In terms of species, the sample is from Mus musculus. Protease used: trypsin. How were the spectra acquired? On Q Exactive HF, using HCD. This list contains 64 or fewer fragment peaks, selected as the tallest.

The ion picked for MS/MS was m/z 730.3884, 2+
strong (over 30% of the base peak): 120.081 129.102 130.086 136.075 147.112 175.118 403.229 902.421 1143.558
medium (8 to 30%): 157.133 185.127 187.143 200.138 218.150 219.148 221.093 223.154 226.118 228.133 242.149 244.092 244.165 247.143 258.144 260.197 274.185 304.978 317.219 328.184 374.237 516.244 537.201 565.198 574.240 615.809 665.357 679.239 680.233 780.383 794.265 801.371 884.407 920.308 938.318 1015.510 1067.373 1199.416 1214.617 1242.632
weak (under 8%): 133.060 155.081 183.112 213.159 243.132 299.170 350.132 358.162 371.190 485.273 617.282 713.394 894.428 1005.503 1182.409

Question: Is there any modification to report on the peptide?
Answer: No, none to report.

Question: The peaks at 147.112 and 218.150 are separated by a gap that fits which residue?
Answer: The residue matching the gap of 71.038 is alanine (A), residue mass 71.037.

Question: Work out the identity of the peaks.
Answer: 147.112 -> y1; 218.150 -> y2; 317.219 -> y3; 516.244 -> b4; 801.371 -> b7; 902.421 -> b8; 1015.510 -> b9; 1143.558 -> b10; 1242.632 -> b11; 129.102 -> y1-H2O; 130.086 -> y1-NH3; 200.138 -> y2-H2O; 884.407 -> b8-H2O; 299.170 -> int(QVA); 358.162 -> int(EEV)

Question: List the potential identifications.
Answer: TREEVDATLQVAK (confidence 0.99)